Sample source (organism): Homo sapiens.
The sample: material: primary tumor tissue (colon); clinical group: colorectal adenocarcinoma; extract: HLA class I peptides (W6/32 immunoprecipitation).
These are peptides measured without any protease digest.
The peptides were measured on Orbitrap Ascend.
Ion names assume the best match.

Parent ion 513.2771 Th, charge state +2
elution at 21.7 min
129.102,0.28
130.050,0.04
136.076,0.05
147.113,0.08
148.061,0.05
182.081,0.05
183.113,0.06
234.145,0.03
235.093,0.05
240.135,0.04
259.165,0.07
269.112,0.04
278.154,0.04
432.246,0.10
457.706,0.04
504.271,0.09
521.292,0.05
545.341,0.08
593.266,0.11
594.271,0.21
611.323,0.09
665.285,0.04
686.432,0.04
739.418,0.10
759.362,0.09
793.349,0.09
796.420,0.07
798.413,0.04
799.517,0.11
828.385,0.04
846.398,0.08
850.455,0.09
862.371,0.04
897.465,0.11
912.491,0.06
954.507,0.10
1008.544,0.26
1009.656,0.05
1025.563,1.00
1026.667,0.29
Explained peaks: 147.11: y1, 278.15: y2, 611.32: y5, 739.42: y6, 954.51: y8, 129.10: y1-H2O, 850.46: y7-NH3, 504.27: precursor-H2O(2+), 136.08: imm(Y)
First choice: ASQKVYAMK, probability 0.90
PTMs: none; Error: +2.0 ppm; Share of listed intensity explained: 21%; Bonds covered: 5 of 8; Organism: Homo sapiens; Precursor neutral mass: 1024.540 Da